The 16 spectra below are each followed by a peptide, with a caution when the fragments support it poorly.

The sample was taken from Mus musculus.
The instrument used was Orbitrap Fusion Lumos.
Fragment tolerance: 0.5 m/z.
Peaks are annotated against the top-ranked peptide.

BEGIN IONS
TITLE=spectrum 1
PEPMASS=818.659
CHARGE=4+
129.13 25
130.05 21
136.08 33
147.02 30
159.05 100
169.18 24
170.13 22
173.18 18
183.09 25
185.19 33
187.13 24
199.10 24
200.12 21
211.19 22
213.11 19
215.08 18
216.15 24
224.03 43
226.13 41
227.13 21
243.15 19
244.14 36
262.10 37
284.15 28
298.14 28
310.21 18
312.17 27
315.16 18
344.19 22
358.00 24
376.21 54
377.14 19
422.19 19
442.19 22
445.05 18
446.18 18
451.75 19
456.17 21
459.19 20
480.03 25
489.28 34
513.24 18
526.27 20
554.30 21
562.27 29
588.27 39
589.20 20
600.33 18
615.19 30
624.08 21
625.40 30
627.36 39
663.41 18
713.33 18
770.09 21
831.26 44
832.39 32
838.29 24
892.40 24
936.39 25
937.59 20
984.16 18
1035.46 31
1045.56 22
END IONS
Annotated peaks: nothing assigned
Best hit: none found

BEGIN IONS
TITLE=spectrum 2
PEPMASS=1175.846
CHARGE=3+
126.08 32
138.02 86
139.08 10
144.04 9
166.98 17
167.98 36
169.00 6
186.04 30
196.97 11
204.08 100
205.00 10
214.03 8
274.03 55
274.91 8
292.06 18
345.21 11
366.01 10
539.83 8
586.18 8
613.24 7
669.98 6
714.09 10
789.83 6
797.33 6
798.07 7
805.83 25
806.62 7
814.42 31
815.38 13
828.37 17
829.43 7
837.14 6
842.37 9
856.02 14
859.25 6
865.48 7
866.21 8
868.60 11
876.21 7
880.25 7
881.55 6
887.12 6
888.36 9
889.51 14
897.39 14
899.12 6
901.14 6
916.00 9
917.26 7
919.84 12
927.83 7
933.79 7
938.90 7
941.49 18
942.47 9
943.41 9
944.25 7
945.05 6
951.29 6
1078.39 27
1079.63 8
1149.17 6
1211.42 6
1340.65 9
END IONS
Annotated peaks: nothing assigned
Best hit: no peptide assigned

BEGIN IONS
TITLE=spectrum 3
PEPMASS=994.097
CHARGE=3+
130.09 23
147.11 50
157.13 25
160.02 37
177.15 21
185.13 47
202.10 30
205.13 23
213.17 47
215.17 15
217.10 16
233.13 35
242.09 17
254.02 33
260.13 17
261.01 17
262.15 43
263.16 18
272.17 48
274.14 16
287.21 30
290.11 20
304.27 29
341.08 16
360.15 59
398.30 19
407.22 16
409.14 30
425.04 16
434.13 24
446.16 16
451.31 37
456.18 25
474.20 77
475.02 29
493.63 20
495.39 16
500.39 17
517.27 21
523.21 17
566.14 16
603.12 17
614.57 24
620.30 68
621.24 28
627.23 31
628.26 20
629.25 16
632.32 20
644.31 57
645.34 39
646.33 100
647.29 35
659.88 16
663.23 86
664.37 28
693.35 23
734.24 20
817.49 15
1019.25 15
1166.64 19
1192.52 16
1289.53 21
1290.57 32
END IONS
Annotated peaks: nothing assigned
Best hit: unidentified

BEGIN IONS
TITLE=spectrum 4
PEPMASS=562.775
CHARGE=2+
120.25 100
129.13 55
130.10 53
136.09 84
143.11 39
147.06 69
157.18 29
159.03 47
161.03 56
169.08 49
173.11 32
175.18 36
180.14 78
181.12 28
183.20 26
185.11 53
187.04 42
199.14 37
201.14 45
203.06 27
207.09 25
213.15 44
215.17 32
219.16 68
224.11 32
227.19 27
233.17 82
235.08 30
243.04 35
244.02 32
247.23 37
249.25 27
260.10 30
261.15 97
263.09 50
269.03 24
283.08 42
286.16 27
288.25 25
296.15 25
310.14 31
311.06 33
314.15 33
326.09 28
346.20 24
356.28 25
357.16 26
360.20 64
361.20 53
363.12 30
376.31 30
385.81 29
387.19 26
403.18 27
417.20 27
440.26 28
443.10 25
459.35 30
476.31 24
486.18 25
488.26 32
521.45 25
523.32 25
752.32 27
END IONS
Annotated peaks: nothing assigned
Best hit: no reliable match

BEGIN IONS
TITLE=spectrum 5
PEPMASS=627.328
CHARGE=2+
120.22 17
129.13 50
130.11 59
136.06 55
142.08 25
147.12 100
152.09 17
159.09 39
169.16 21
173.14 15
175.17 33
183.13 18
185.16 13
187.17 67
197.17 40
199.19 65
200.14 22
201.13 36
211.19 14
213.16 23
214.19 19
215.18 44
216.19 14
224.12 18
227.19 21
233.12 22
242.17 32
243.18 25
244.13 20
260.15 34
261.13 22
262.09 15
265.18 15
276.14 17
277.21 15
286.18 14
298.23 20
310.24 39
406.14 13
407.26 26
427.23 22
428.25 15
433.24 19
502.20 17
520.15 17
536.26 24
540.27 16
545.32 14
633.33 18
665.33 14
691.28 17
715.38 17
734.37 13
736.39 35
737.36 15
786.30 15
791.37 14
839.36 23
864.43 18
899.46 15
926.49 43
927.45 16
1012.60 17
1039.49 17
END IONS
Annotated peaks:
* 147.12 = y1 +K
* 310.24 = y2 +Y
* 633.33 = y4 +RS[Phospho]
* 926.49 = y6 +RH
* 1039.49 = y7 +I
* 215.18 = b2 +IT
* 129.13 = y1-18
* 197.17 = b2-18
* 187.17 = a2
* 136.06 = immonium Y
Best hit: ITIRHRS[Phospho]YK 80%; else IT[Phospho]IRHRSYK 10%; else ITIRHRSY[Phospho]K 5%
Same sequence; the site is what is uncertain.

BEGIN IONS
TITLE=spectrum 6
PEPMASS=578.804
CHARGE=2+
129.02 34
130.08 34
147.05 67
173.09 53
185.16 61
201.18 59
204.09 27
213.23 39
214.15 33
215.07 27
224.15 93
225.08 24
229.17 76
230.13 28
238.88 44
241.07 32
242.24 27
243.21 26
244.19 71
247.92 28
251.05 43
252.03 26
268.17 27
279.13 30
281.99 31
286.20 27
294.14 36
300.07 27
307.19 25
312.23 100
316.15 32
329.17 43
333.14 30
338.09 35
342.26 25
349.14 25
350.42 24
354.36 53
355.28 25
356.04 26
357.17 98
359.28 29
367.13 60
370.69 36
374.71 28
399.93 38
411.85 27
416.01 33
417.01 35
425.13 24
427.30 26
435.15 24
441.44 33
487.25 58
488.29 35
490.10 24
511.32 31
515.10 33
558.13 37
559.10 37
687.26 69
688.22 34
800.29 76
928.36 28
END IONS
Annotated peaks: nothing assigned
Best hit: no peptide assigned

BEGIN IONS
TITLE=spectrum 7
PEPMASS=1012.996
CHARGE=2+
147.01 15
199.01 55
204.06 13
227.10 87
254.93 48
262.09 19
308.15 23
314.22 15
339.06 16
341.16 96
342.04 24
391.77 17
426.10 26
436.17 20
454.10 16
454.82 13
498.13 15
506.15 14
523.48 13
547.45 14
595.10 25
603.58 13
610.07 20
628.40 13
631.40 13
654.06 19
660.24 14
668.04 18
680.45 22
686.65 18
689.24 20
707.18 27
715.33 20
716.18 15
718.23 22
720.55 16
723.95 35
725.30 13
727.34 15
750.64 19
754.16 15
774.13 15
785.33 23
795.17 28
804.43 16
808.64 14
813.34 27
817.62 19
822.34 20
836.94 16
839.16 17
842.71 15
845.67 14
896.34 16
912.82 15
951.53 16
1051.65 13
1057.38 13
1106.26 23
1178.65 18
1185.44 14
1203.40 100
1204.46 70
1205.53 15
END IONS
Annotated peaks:
* 147.01 = y1 +K
* 1203.40 = y10
* 341.16 = b2 +Y[Phospho]P
* 454.10 = b3 +L
* 610.07 = b4 +R
* 707.18 = b5 +P
* 822.34 = b6 +D
* 804.43 = y7-98
* 436.17 = b3-18
* 689.24 = b5-18
* 723.95 = b12-98^2
* 426.10 = a3
* 660.24 = b11-98^2 or y11^2
* 1204.46 = y10+i
Best hit: Y[Phospho]PLRPDSTLT[Phospho]IKFSVK 50%; else Y[Phospho]PLRPDSTLTIKFS[Phospho]VK 30%; else another sequence or form 20%
Same sequence; the site is what is uncertain.

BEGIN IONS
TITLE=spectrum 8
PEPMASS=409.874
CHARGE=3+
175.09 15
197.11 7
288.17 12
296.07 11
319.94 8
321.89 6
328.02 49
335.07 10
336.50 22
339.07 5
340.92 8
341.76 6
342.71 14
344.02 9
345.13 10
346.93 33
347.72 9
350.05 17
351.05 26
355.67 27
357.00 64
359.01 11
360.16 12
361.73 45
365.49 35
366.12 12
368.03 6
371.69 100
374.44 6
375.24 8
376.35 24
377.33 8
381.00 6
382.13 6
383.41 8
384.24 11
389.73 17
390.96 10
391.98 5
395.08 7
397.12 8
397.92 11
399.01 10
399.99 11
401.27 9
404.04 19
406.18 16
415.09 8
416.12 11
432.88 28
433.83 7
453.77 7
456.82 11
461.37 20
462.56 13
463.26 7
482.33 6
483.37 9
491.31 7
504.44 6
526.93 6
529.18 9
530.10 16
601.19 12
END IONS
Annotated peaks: nothing assigned
Best hit: none found

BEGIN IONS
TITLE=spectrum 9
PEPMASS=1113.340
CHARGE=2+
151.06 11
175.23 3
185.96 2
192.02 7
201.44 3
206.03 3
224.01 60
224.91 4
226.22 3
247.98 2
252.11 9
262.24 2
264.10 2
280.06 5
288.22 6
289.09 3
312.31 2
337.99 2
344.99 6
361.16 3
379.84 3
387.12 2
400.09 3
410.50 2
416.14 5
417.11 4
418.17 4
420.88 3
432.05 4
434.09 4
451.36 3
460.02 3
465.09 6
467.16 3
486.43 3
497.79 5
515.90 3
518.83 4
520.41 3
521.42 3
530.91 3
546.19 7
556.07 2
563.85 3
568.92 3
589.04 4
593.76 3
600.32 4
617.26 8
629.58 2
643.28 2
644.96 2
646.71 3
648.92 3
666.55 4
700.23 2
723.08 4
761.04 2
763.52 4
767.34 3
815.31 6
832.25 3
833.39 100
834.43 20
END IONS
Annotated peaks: nothing assigned
Best hit: no reliable match

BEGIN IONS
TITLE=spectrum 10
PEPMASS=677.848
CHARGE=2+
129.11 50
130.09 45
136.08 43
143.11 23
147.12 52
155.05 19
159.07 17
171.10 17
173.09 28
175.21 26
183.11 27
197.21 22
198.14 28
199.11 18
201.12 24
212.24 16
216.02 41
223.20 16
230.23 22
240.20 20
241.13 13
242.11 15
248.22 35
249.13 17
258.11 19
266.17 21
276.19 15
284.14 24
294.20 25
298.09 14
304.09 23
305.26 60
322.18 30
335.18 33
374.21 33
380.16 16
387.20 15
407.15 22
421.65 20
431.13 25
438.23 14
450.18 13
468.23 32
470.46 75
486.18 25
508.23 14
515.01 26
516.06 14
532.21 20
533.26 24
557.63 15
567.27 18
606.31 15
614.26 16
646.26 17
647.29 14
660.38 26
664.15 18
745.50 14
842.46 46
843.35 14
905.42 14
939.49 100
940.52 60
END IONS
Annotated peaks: nothing assigned
Best hit: no peptide assigned

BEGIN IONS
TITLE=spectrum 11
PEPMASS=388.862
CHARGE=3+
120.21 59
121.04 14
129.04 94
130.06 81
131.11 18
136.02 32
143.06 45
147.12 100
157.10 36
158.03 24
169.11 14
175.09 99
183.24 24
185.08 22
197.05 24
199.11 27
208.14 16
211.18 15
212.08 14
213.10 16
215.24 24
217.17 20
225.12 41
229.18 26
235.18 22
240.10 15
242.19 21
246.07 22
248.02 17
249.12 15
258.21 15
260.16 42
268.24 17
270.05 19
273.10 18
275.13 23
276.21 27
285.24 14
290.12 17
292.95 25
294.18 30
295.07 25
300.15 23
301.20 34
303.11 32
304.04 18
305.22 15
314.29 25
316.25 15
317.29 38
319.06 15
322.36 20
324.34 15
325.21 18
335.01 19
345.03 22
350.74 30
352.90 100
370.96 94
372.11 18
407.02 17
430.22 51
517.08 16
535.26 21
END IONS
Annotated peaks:
* 147.12 = y1 +K
* 260.16 = y2 +L
* 129.04 = y1-18
* 136.02 = immonium Y
Best hit: [Acetyl]-YYGAIS[Phospho]KLK 90%
Mods: acetylation on the N-terminus and phosphorylation on S6
Chemical formula: C52H82N11O17P
Explained intensity: 14%
Residues whose order the peaks leave open: Y1-K7

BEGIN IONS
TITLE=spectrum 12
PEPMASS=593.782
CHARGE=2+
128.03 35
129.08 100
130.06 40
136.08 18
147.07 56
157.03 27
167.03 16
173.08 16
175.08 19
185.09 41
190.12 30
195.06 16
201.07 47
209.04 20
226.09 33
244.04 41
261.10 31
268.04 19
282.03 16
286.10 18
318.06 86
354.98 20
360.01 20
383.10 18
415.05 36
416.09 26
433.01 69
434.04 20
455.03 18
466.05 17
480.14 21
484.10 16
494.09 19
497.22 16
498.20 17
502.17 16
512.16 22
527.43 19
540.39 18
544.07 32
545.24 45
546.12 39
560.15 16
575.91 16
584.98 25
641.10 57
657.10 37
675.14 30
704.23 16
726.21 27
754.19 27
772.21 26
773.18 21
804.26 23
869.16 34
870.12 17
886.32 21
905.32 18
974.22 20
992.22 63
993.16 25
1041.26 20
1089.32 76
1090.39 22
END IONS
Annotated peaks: nothing assigned
Best hit: no peptide assigned

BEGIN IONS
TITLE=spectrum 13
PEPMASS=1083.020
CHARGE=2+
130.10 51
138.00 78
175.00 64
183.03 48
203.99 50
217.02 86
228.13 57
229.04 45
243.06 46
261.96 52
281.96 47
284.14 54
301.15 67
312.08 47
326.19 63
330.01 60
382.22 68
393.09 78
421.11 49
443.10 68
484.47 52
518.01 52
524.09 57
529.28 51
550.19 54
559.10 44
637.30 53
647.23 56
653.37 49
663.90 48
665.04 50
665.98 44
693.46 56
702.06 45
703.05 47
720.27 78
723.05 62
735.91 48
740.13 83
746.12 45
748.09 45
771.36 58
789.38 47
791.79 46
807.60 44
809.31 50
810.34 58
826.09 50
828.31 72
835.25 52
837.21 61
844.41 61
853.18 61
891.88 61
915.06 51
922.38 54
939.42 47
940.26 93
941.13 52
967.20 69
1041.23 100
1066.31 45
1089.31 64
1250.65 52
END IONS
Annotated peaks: nothing assigned
Best hit: unidentified

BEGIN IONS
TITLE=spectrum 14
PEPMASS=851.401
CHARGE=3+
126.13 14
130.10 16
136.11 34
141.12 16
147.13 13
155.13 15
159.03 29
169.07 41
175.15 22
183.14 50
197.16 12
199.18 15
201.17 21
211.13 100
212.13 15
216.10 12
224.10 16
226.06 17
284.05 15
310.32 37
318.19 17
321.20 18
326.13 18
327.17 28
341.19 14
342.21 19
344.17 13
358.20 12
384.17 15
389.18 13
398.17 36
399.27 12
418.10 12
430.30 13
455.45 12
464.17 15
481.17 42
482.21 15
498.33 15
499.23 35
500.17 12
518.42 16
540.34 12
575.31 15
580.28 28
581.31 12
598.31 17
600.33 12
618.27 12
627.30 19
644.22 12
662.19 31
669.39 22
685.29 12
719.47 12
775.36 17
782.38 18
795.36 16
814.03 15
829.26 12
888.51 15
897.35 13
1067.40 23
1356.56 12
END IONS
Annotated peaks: nothing assigned
Best hit: unassigned

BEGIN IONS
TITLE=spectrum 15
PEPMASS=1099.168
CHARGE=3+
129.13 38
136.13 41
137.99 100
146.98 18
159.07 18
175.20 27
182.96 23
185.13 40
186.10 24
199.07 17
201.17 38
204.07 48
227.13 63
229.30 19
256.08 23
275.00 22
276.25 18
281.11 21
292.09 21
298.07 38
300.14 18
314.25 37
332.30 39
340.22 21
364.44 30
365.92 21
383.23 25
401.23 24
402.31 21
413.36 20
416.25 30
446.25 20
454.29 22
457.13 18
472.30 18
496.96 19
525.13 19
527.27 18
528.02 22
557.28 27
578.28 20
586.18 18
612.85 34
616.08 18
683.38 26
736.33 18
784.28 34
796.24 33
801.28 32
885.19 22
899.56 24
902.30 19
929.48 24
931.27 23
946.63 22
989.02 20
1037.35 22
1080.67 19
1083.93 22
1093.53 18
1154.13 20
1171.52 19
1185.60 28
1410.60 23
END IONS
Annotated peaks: nothing assigned
Best hit: unassigned

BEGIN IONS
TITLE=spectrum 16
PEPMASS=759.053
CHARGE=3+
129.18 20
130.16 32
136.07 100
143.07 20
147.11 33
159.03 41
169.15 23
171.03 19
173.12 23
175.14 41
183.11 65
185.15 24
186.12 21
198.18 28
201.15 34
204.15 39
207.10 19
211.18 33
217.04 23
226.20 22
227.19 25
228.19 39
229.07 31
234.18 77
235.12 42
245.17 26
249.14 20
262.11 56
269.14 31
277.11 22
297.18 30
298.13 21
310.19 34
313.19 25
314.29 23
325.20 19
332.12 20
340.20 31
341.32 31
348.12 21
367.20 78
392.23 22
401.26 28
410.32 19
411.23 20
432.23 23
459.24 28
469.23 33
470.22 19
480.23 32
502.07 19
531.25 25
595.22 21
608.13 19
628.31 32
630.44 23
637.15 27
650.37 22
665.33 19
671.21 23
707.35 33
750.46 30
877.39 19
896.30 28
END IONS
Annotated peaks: nothing assigned
Best hit: no confident match